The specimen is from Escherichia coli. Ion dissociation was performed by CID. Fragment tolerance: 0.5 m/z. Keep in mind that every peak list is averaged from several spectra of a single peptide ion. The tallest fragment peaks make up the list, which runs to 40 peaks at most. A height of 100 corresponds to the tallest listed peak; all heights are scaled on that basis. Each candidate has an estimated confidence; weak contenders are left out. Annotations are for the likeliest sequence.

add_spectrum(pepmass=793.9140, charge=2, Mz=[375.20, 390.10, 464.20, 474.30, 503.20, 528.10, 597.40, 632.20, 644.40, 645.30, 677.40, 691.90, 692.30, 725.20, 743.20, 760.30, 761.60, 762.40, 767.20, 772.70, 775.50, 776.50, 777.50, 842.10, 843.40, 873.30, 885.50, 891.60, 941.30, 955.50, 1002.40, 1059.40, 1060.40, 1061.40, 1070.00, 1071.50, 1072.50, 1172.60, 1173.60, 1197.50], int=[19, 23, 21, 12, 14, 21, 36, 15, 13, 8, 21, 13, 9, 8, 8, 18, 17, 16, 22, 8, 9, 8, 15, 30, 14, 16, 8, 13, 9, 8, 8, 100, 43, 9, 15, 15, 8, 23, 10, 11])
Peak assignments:
390.10	y3 +SQR
503.20	y4 +L
632.20	y5 +E
760.30	y6 +Q
873.30	y7 +L
1002.40	y8 +E
1059.40	y9 +G
1172.60	y10 +L
691.90	y12 2+ +PI
528.10	b5
955.50	b9
1197.50	b11 +EL
743.20	y6-NH3
1060.40	y9 isotope
1173.60	y10 isotope
Rank 1: M(ox)GPILGELQELSQR 0.99
Mods: oxidation on M1
Elemental formula: C67H115N19O23S
Calculated monoisotopic mass: 1585.8134 Da
Bond coverage: 9 of 13